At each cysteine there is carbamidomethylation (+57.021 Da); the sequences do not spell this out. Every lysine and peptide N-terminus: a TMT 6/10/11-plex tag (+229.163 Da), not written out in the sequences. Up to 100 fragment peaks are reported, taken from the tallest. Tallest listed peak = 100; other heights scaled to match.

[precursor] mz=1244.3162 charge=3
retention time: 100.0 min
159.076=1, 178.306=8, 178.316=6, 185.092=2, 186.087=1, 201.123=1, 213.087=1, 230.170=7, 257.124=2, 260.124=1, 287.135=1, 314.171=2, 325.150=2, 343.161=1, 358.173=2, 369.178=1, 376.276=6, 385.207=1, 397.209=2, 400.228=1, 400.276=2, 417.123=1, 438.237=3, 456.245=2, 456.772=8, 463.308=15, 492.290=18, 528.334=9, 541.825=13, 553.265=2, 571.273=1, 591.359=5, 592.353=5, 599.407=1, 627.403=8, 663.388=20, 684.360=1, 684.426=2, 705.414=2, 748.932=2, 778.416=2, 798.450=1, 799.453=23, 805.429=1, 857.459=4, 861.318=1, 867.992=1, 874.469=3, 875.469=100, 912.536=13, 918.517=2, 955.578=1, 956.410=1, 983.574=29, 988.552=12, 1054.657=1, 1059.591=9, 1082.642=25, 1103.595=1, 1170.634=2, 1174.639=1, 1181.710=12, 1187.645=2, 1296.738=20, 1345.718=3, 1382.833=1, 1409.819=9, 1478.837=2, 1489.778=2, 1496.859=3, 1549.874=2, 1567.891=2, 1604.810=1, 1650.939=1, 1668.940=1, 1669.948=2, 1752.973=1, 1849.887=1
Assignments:
376.276,y1
463.308,y2
592.353,y3
663.388,y4
778.416,y5
875.469,y6
438.237,y6(2+)
988.552,y7
1059.591,y8
1187.645,y9
1345.718,y11
1489.778,y13
1604.810,y14
400.276,b2
528.334,b3
627.403,b4
684.426,b5
799.453,b6
912.536,b7
983.574,b8
1082.642,b9
1181.710,b10
1296.738,b11
1409.819,b12
1496.859,b13
1567.891,b14
1668.940,b15
857.459,y6-H2O
1478.837,b13-H2O
1549.874,b14-H2O
1650.939,b15-H2O
1752.973,b16-NH3
599.407,a4
955.578,a8
159.076,int(SA)
185.092,int(PD-CO)
186.087,int(GQ)
201.123,int(IS)
213.087,int(PD)
257.124,int(GQA)
260.124,int(SAT)
287.135,int(TGQ)
314.171,int(VVD)
358.173,int(TGQA)
385.207,int(VGDL)
397.209,int(AIPD)
417.123,int(DEDG)
230.170,tag ion
1669.948,b15 13C
Shortlist: {"GLQVGDLAVVDISATTIDEDGSTGQAIPDAESK": "99%"}
Modified residues: only the fixed ones
Elemental formula: C153[13C]8H266N38[15N]2O60
Error: +1.8 ppm
Cleavages seen: 26 of 32
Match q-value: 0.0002
Precursor neutral mass: 3729.927 Da
Order not fixed by the main ion series: G1-L2, T16-E19, G21-S22, T23-G24

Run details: In terms of species, the sample is from Arabidopsis thaliana. Recorded for this sample: strain: Col-4; material: seedlings; genotype: wild type; medium: half-strength Murashige and Skoog, 1% sucrose, agar; fraction: 5. Enzyme: trypsin. Data were collected with HCD fragmentation on Orbitrap Fusion Lumos.